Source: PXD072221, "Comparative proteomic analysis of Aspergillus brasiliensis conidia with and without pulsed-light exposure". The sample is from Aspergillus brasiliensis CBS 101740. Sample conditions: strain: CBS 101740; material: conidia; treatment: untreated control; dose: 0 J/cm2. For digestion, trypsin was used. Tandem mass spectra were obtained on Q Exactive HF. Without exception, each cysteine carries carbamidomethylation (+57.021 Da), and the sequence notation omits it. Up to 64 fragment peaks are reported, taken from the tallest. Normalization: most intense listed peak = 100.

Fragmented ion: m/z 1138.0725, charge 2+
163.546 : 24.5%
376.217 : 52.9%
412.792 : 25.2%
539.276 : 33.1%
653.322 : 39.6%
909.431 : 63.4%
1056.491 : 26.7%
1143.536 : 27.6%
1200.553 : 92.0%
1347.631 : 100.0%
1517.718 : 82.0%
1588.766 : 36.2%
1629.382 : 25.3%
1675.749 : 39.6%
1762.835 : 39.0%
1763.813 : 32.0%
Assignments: 376.217 is y4+ | 539.276 is y5+ | 653.322 is y6+ | 909.431 is y9+ | 1056.491 is y10+ | 1143.536 is y11+ | 1200.553 is y12+ | 1347.631 is y13+ | 1517.718 is y15+ | 1588.766 is y16+ | 1762.835 is y18+
Matches:
1. IINTASSAGLFGSFGQANYSAAK, 0.99
Elemental formula: C101H155N27O33 | Monoisotopic mass: 2274.1281 Da | Error: +1.0 ppm | Bond coverage: 11 of 22 | Protein: Peroxisomal hydratase-dehydrogenase-epimerase (ASPBRDRAFT_36029, A0A1L9UYQ0) | Taxon: Aspergillus brasiliensis | Measured neutral mass: 2274.130 Da | Order taken from the database: I1-A5, G9-L10, G15-A17, S20-K23